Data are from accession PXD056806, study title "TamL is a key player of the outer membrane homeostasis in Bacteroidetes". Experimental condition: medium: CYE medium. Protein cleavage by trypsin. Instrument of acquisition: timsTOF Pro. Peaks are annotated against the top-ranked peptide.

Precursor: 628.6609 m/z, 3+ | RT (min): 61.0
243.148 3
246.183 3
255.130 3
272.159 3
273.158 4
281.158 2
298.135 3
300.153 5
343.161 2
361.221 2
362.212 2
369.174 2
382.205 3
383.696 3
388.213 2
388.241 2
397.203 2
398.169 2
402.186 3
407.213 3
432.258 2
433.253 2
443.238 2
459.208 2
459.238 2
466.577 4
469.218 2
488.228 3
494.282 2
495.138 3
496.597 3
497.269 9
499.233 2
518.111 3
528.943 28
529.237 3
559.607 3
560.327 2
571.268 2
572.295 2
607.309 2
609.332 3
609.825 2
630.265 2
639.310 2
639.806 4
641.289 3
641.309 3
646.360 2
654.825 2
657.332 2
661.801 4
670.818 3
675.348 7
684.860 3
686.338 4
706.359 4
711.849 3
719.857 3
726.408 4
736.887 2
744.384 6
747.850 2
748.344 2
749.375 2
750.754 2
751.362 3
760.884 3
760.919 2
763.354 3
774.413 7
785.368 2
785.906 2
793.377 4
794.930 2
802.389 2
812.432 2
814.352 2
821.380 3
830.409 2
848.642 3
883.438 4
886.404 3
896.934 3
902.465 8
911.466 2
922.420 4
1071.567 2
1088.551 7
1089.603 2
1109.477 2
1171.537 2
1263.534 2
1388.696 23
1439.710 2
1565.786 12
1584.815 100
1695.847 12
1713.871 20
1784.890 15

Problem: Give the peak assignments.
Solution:
y2+: 246.183
a3+: 272.159
y4++: 281.158
b3+: 300.153
VNE internal: 343.161
PVGD internal: 369.174
b4+: 397.203
y3+: 432.258
KWQ internal: 443.238
PVGDK internal: 497.269
y13+++: 528.943
VNEW internal: 529.237
y5-H2O+: 657.332
y5+: 675.348
y11-NH3++: 686.338
y12++: 744.384
y6+: 774.413
y7+: 902.465
y8+: 1088.551
y11+: 1388.696
y13+: 1584.815
y14-H2O+: 1695.847
y14+: 1713.871
y15+: 1784.890

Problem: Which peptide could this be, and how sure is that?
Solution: VAEPVGDKWQVNEWVK [almost certain, 99%]